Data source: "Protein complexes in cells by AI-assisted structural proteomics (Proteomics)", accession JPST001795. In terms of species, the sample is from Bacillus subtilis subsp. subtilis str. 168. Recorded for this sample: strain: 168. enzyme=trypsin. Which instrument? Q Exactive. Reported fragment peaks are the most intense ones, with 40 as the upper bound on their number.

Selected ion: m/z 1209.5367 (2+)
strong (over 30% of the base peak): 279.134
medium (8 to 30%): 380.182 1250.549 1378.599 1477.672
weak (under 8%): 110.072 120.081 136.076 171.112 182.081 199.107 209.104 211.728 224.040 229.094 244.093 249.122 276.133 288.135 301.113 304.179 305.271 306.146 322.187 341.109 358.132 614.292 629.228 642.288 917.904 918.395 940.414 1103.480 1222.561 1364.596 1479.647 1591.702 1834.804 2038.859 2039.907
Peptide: LDEFHPSNYFQVNNEGFTPY, probability 0.99
Modifications: none
Molecular formula: C112H148N26O35
Calculated monoisotopic mass: 2417.0600 Da
Precursor error: -0.5 ppm
Intensity explained: 87%
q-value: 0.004
Source protein: Protein DltD (dltD, P39578)
Protein's organism: Bacillus subtilis
Observed mass: 2417.059 Da
Annotation:
mz,ion
182.081,y1
279.134,y2
380.182,y3
642.288,b5
940.414,b8
1103.480,b9
1250.549,b10
1378.599,b11
1477.672,b12
1591.702,b13
1834.804,b15
917.904,b15++
614.292,a5
171.112,internal-TP-CO
199.107,internal-TP
229.094,internal-NN
244.093,internal-NE
249.122,internal-FT
276.133,internal-FQ
288.135,internal-GFT-H2O
301.113,internal-NEG
306.146,internal-GFT
110.072,imm. H
120.081,imm. F
136.076,imm. Y